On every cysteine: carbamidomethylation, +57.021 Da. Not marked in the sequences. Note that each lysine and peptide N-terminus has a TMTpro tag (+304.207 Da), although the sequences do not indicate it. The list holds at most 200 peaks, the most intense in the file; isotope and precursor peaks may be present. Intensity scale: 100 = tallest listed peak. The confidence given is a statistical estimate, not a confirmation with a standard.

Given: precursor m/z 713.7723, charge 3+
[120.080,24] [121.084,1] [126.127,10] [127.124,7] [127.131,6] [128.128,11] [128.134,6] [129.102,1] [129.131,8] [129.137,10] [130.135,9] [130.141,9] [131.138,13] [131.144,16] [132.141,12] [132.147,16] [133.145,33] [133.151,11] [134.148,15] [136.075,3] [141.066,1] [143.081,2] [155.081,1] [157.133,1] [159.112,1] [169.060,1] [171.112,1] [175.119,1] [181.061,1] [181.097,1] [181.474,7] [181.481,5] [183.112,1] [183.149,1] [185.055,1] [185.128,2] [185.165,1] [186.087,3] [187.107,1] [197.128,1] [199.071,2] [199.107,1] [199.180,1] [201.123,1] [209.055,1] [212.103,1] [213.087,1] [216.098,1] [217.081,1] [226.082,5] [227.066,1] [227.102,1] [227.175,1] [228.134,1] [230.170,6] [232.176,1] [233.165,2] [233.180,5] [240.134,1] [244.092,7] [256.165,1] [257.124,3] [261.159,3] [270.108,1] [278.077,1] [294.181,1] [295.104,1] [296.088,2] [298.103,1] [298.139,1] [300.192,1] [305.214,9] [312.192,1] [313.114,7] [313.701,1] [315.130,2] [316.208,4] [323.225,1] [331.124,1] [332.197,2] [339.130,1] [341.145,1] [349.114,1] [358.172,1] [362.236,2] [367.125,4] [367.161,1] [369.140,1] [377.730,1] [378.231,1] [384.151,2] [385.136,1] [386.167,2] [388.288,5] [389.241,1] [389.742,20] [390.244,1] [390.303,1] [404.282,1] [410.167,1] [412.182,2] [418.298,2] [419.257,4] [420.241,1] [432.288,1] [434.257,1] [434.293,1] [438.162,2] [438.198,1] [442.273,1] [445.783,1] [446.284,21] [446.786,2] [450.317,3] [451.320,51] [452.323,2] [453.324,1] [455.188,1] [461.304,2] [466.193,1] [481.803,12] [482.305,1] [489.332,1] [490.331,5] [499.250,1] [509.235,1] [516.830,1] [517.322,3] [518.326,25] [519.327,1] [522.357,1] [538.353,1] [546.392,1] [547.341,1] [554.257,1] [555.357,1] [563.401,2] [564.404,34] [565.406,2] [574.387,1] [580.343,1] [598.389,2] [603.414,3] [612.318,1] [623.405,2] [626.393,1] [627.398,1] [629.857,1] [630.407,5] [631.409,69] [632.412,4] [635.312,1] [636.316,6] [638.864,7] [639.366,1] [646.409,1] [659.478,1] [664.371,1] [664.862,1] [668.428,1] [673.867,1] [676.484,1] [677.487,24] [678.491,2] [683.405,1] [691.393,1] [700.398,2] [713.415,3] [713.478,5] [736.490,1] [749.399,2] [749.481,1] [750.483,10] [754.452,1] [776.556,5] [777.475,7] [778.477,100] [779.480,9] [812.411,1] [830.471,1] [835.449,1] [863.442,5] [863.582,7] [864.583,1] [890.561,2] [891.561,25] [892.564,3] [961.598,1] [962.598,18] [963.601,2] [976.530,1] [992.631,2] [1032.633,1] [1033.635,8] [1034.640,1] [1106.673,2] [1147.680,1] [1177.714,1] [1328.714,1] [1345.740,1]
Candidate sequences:
1. GGVLFIAANESVLLK [99%]
Mods: only the fixed ones | Calculated mass: 2138.2960 Da | Precursor mass error: -0.4 ppm | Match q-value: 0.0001 | Protein match: Mannose-6-phosphate isomerase (Mpi, Q924M7) | Order not fixed by the main ion series: none
Fragment ions: immonium F = 120.080 | immonium F isotope = 121.084 | tag reporter = 126.127 | tag reporter = 127.124 | tag reporter = 127.131 | tag reporter = 128.128 | tag reporter = 128.134 | tag reporter = 129.131 | tag reporter = 129.137 | tag reporter = 130.135 | tag reporter = 130.141 | tag reporter = 131.138 | tag reporter = 131.144 | tag reporter = 132.141 | tag reporter = 132.147 | tag reporter = 133.145 | tag reporter = 133.151 | tag reporter = 134.148 | internal AA = 143.081 | internal IA-28 = 157.133 | internal SV-28 = 159.112 | internal IA = 185.128 | internal AN = 186.087 | internal SV = 187.107 | internal ES-18 = 199.071 | internal LL-28 = 199.180 | internal NE-28 = 216.098 | internal ES = 217.081 | internal NE-18 = 226.082 | internal LL = 227.175 | internal LF-28 = 233.165 | internal NE = 244.092 | internal IAA = 256.165 | internal AAN = 257.124 | internal LF = 261.159 | internal SVL = 300.192 | cleaved tag = 305.214 | internal NES-18 = 313.114 | internal ANE = 315.130 | internal NES = 331.124 | internal FIA = 332.197 | b1 = 362.236 | internal AANE = 386.167 | b2 = 419.257 | y1-17 = 434.293 | y1 = 451.320 | y1 isotope = 452.323 | y1 2nd isotope = 453.324 | a3 = 490.331 | b3 = 518.326 | b3 isotope = 519.327 | y2-18 = 546.392 | y2 = 564.404 | y2 isotope = 565.406 | a4 = 603.414 | b4 = 631.409 | b4 isotope = 632.412 | y3-18 = 659.478 | y3 = 677.487 | y3 isotope = 678.491 | a5 = 750.483 | y4 = 776.556 | b5 = 778.477 | b5 isotope = 779.480 | y5 = 863.582 | y5 isotope = 864.583 | b6 = 891.561 | b6 isotope = 892.564 | b7 = 962.598 | b7 isotope = 963.601 | y6 = 992.631 | b8 = 1033.635 | b8 isotope = 1034.640 | y7 = 1106.673 | b9 = 1147.680 | y8 = 1177.714 | b11-18 = 1345.740

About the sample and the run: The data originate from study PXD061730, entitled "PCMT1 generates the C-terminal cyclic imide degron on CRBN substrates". Species in the dataset: Homo sapiens and Mus musculus. Sample details: run type: fraction series; material: hippocampus; tmt channels: wild type and Crbn knockout mice (4 each); fraction: 7. Peptides were produced with trypsin as the protease. Instrument: Orbitrap Eclipse (fragmentation by HCD).